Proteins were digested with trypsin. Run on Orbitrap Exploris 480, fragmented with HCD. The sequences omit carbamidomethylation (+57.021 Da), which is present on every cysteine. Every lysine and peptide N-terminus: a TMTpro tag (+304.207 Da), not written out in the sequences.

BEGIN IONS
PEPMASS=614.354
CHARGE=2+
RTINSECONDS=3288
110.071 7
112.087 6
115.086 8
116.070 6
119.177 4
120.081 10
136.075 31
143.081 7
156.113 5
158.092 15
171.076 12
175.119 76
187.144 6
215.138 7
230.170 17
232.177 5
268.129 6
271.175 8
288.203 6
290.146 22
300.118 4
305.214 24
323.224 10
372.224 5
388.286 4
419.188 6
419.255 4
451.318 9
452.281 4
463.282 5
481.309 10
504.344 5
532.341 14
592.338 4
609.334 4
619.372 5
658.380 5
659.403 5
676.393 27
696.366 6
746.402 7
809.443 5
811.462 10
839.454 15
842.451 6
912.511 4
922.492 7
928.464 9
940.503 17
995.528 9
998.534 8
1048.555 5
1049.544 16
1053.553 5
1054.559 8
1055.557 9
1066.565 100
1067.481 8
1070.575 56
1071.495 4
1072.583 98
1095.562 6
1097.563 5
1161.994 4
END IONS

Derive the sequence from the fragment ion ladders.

A neutral mass of 1226.693 Da follows from the precursor at m/z 614.354 with charge 2+.

y ions, from the C-terminus, starting at water plus a proton (19.018):
y1 175.119: +156.101 = R
y2 288.203: +113.084 = L/I
y? 609.334: +321.131 = unidentified residues
y? 696.366: +87.032 = S
y? 809.443: +113.077 = L/I
Final y -> MH+: 418.26 = perhaps N, or G + G, after taking off the terminal +304.21

b series, reading in from the N-terminus, initial value a proton (1.007):
b? 419.255: +418.248 = perhaps N, or G + G, after taking off the terminal +304.21
b? 532.341: +113.086 = L/I
b? 619.372: +87.031 = S
b? 676.393: +57.021 = G
b? 839.454: +163.061 = Y
b? 940.503: +101.049 = T
Delta mass, final b ion to full peptide (MH+ minus water): 269.19 = a gap consistent with L/I + R

Partial sequence: [418.248]LSGYTLR. Any L could be I.

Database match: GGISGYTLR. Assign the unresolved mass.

[+304.2071]-GG accounts for the 418.248 gap (calc. 418.250).
The whole peptide comes to 1226.694 Da, against 1226.693 measured.

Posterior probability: 0.99
Interpreted peaks: imm R-NH3 (112.087); imm Y (136.075); y1-NH3 (158.092); y1 (175.119); y2-NH3 (271.175); y2 (288.203); cleaved tag (305.214); y3-NH3 (372.224); b2 (419.255); a3 (504.344); b3 (532.341); y5 (609.334); b4 (619.372); b5-H2O (658.380); b5 (676.393); y6 (696.366); y7 (809.443); a6 (811.462); b6 (839.454); a7 (912.511); b7-H2O (922.492); b7 (940.503)